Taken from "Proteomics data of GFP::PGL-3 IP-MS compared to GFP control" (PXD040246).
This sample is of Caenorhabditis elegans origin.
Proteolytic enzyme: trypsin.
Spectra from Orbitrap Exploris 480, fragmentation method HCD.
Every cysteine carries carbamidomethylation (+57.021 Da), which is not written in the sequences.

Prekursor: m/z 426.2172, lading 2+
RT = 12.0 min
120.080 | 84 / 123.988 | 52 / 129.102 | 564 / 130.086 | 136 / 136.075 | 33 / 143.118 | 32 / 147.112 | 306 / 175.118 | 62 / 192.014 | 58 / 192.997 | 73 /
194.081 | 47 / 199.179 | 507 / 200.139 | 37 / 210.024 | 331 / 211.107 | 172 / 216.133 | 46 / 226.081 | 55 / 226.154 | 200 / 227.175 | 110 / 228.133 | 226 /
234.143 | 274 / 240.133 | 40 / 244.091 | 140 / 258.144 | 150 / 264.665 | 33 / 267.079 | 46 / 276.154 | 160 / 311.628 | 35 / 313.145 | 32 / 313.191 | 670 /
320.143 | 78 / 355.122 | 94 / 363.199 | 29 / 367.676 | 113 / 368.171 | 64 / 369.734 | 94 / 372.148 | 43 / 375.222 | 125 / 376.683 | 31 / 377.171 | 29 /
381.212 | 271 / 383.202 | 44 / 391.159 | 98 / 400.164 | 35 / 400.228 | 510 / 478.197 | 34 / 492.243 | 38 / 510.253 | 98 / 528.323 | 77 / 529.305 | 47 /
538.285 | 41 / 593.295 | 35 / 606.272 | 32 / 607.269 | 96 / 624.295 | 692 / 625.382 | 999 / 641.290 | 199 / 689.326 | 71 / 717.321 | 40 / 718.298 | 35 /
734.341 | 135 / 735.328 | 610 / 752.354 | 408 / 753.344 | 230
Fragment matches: 147.112 -> y1 | 234.143 -> y2 | 381.212 -> y3 | 510.253 -> y4 | 624.295 -> y5 | 752.354 -> y6 | 376.683 -> y6 2+ | 228.133 -> b2 | 129.102 -> y1-H2O | 130.086 -> y1-NH3 | 216.133 -> y2-H2O | 363.199 -> y3-H2O | 492.243 -> y4-H2O | 607.269 -> y5-NH3 | 734.341 -> y6-H2O | 735.328 -> y6-NH3 | 367.676 -> y6-H2O 2+ | 368.171 -> y6-NH3 2+ | 211.107 -> b2-NH3 | 200.139 -> a2 | 372.148 -> internal QNE | 391.159 -> internal NEF | 120.080 -> Imm-F
Call: VQNEFSK - 99%
PTMs: none; Calculated monoisotopic mass: 850.4185 Da; Precursor mass error: +1.6 ppm; Share of listed intensity explained: 44%; Bonds covered: 6 of 6; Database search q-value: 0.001; Source protein: DNA replication licensing factor mcm-6 (mcm-6, P34647); Position in protein: 20-26; Taxon: Caenorhabditis elegans; Measured neutral mass: 850.420 Da